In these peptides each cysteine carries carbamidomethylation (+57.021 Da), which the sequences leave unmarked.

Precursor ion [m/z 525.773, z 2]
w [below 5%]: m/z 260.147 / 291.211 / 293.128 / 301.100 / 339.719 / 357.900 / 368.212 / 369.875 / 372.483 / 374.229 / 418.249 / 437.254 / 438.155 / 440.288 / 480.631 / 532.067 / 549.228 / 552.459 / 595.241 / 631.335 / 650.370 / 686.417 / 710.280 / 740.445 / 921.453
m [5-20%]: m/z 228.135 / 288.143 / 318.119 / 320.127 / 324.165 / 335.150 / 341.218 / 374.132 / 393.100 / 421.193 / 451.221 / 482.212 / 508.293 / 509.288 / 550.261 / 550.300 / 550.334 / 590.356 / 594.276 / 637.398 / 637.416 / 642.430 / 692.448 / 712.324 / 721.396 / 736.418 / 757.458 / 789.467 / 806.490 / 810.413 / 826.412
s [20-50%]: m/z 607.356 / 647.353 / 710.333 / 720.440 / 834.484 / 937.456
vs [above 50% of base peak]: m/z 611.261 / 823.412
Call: INLVEFCR
Est. probability: 0.99
Could also be: nothing close
PTMs: only the fixed ones
Formula: C46H75N13O13S
Theoretical neutral mass: 1049.5328 Da
Explained intensity: 39%
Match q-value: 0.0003
Protein match: DNA-dependent protein kinase catalytic subunit (PRKDC, P78527)
Species: Homo sapiens
Neutral mass: 1049.531 Da
Specificity: one end was not made by the enzyme
Matched peaks: 228.135 is b2; 318.119 is y2-NH3; 335.150 is y2; 341.218 is b3; 440.288 is b4; 482.212 is y3; 611.261 is y4; 710.333 is y5; 823.412 is y6; 937.456 is y7

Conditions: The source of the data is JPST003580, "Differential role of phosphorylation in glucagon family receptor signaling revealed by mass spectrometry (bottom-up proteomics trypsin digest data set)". Source organism: Homo sapiens. The sample: strain: FreeStyle 293-F; material: cells; treatment: vehicle (DMSO); time: 10 min. The digest was prepared with trypsin.